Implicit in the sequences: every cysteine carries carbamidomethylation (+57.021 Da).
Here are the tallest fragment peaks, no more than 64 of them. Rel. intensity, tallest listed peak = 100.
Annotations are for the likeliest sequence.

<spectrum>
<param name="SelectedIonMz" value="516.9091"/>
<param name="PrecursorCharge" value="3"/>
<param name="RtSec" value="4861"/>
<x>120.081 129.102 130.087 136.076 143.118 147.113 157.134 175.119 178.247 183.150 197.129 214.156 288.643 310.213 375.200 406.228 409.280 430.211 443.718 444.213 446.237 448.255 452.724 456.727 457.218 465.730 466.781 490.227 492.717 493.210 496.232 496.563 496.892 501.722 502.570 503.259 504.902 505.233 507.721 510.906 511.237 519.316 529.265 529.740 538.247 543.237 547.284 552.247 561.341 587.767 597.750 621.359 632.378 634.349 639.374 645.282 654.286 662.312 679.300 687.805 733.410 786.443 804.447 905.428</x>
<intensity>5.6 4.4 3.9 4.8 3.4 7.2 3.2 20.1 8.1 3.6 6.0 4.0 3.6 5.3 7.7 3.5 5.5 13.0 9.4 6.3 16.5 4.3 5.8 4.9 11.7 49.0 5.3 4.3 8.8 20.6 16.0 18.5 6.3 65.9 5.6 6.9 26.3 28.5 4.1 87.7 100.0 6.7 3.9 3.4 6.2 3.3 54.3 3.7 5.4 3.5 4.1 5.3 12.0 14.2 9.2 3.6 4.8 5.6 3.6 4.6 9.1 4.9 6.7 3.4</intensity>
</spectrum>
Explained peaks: no assignments
Plausible peptides: no peptide assigned
Precursor neutral mass: 1547.705 Da

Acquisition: organism=Moorella thermoacetica ATCC 39073. Sample conditions: strain: ATCC 39073. Digested with trypsin. MS instrument: Orbitrap Fusion Lumos | fragmentation: HCD.